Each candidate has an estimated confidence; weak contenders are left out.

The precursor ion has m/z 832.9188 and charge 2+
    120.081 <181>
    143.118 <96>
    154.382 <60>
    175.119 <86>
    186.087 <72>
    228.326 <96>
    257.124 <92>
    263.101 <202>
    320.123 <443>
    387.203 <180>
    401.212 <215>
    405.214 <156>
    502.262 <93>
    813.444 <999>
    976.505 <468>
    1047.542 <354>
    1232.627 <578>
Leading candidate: FDGIGQAYPTLTPER (0.99)
Modified residues: none; Elemental formula: C75H113N19O24; Monoisotopic mass: 1663.8206 Da; Mass error: +1.5 ppm; Intensity explained: 87%; Bond coverage: 9 of 14; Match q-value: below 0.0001; Protein: Acylamino-acid-releasing enzyme (CCNA_03839, A0A0H3CEH6); Protein positions: 392-406; Organism: Caulobacter vibrioides; Stretches of unproven order: F1-D2, G5-Q6, P9-L11, P13-E14
Marked peaks: imm(F) = 120.081, y1 = 175.119, int(GQ) = 186.087, int(GQA) = 257.124, b2 = 263.101, b3 = 320.123, y3 = 401.212, y4 = 502.262, y7 = 813.444, y8 = 976.505, y9 = 1047.542, y11 = 1232.627

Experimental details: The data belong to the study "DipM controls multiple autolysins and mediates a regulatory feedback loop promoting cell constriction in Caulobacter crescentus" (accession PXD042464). The sample under study is from Caulobacter vibrioides. Conditions of this sample: strain: NA1000 derivative; material: cells; extract: anti-FLAG co-immunoprecipitation after formaldehyde crosslinking. The protease here was trypsin. Data were collected with HCD fragmentation on Q Exactive Plus.